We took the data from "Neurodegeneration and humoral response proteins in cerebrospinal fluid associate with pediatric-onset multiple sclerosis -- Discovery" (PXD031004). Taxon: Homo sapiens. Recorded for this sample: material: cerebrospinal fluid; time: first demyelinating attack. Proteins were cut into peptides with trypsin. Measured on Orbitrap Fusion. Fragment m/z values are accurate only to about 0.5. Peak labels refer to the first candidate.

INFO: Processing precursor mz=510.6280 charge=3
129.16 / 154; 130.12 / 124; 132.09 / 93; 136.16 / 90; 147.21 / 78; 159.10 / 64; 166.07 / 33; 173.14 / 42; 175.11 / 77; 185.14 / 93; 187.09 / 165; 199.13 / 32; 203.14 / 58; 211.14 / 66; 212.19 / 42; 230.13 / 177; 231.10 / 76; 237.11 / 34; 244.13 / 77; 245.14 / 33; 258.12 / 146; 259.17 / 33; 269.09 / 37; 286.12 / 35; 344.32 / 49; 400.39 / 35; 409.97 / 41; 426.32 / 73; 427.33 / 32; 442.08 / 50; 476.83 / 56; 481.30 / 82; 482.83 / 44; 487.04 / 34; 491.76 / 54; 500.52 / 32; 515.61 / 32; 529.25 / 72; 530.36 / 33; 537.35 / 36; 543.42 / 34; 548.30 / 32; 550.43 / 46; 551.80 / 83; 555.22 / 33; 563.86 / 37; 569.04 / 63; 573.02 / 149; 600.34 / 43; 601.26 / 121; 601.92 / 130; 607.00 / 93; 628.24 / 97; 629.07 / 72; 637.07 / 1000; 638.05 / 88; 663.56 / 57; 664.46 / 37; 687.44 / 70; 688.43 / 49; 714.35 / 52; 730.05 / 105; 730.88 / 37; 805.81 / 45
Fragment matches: none
What it could be: no reliable match